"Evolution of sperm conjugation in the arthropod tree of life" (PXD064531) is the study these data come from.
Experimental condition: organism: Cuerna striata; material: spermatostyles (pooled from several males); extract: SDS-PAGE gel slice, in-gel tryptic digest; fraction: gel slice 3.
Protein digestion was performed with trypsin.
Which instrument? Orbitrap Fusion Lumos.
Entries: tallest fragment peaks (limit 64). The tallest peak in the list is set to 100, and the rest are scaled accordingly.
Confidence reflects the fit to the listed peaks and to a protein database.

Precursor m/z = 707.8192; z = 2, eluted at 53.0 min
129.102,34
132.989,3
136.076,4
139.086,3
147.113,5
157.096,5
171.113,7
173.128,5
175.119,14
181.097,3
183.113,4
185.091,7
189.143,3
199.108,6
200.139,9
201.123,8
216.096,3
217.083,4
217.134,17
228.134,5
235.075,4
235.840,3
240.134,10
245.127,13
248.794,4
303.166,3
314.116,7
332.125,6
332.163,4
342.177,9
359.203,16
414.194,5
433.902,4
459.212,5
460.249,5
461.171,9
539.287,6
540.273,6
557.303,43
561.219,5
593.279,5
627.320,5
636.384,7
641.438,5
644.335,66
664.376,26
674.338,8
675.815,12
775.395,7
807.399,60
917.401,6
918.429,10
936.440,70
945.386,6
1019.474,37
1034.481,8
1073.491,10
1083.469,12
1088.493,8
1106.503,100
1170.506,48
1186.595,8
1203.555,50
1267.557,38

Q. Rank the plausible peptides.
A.
1. FPSM(+15.99)EYSPTPSR - 0.99

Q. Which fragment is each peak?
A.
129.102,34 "unassigned"
132.989,3 "unassigned"
136.076,4 "imm Y"
139.086,3 "unassigned"
147.113,5 "unassigned"
157.096,5 "int. PS-CO"
171.113,7 "int. PT-CO"
173.128,5 "unassigned"
175.119,14 "y1"
181.097,3 "int. PT-H2O"
183.113,4 "unassigned"
185.091,7 "int. PS"
189.143,3 "unassigned"
199.108,6 "int. PT"
200.139,9 "unassigned"
201.123,8 "unassigned"
216.096,3 "unassigned"
217.083,4 "unassigned"
217.134,17 "a2"
228.134,5 "unassigned"
235.075,4 "int. SM(+15.99)"
235.840,3 "unassigned"
240.134,10 "unassigned"
245.127,13 "b2"
248.794,4 "unassigned"
303.166,3 "unassigned"
314.116,7 "int. PSM(+15.99)-H2O"
332.125,6 "int. PSM(+15.99)"
332.163,4 "b3"
342.177,9 "y3-NH3"
359.203,16 "y3"
414.194,5 "unassigned"
433.902,4 "unassigned"
459.212,5 "unassigned"
460.249,5 "y4"
461.171,9 "int. PSM(+15.99)E"
539.287,6 "y5-H2O"
540.273,6 "y5-NH3"
557.303,43 "y5"
561.219,5 "unassigned"
593.279,5 "unassigned"
627.320,5 "unassigned"
636.384,7 "unassigned"
641.438,5 "unassigned"
644.335,66 "y6"
664.376,26 "unassigned"
674.338,8 "unassigned"
675.815,12 "parent-CH4SO++"
775.395,7 "unassigned"
807.399,60 "y7"
917.401,6 "unassigned"
918.429,10 "y8-H2O"
936.440,70 "y8"
945.386,6 "unassigned"
1019.474,37 "y9-CH4SO"
1034.481,8 "unassigned"
1073.491,10 "unassigned"
1083.469,12 "y9"
1088.493,8 "unassigned"
1106.503,100 "y10-CH4SO"
1170.506,48 "y10"
1186.595,8 "unassigned"
1203.555,50 "y11-CH4SO"
1267.557,38 "y11"

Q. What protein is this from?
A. Uncharacterized protein (g.18179, A0A1B6FYU9, Cuerna arida), residues 264 to 275.

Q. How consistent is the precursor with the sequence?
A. Error in ppm: +0.3 (calculated m/z 707.8190).

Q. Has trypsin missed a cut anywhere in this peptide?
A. Zero missed sites.